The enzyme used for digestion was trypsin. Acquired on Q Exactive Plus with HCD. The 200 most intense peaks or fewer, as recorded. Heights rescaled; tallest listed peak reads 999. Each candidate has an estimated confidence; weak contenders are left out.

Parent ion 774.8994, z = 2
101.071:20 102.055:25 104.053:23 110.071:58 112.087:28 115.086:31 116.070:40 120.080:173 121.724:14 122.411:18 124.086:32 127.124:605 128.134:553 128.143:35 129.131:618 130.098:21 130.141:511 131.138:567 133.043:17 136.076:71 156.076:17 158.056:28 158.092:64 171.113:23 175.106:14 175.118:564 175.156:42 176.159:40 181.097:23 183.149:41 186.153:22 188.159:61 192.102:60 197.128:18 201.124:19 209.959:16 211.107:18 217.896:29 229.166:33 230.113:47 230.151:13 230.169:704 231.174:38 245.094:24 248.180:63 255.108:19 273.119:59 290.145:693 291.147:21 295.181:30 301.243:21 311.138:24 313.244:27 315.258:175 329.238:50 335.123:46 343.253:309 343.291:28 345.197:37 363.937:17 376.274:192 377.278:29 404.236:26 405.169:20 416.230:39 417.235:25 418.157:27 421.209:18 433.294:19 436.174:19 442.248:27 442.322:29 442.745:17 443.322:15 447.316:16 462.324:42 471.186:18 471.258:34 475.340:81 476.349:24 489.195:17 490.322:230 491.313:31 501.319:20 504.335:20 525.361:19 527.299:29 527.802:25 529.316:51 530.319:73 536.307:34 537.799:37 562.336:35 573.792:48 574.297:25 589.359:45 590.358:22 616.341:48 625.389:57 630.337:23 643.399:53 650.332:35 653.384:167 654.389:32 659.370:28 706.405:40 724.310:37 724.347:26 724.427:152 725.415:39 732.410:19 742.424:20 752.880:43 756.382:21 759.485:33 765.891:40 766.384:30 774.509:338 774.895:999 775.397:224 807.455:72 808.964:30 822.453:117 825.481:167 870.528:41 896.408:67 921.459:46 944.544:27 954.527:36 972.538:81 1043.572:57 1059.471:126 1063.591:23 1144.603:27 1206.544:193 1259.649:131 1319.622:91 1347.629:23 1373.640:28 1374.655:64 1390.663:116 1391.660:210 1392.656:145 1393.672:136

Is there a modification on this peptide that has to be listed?
Yes, record a TMT 6/10/11-plex tag on the N-terminus.

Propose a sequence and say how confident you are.
(tmt)-LFYATFATDDR
Est. probability: 99%

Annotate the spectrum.
| m/z | ion |
|---|---|
| 112.087 | imm R-NH3 |
| 120.080 | imm F |
| 127.124 | tag reporter |
| 128.134 | tag reporter |
| 129.131 | tag reporter |
| 130.141 | tag reporter |
| 131.138 | tag reporter |
| 136.076 | imm Y |
| 158.092 | y1-NH3 |
| 175.118 | y1 |
| 230.169 | tag ion |
| 231.174 | tag ion isotope |
| 273.119 | y2-NH3 |
| 290.145 | y2 |
| 291.147 | y2 isotope |
| 311.138 | internal FY |
| 315.258 | a1 |
| 343.253 | b1 |
| 405.169 | y3 |
| 421.209 | internal TFAT |
| 462.324 | a2 |
| 489.195 | y4-NH3 |
| 490.322 | b2 |
| 625.389 | a3 |
| 653.384 | b3 |
| 654.389 | b3 isotope |
| 706.405 | b4-H2O |
| 724.427 | b4 |
| 765.891 | parent-H2O^2+ |
| 774.895 | parent^2+ |
| 775.397 | parent^2+ isotope |
| 807.455 | b5-H2O |
| 896.408 | y8 |
| 944.544 | a6 |
| 954.527 | b6-H2O |
| 972.538 | b6 |
| 1043.572 | b7 |
| 1059.471 | y9 |
| 1206.544 | y10 |
| 1259.649 | b9 |

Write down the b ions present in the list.
b1, b2, b3, b4, b6, b7 and b9.

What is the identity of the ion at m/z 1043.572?
Assignment for m/z 1043.572: b7, i.e. the first 7 residues (LFYATFA), charge 1+.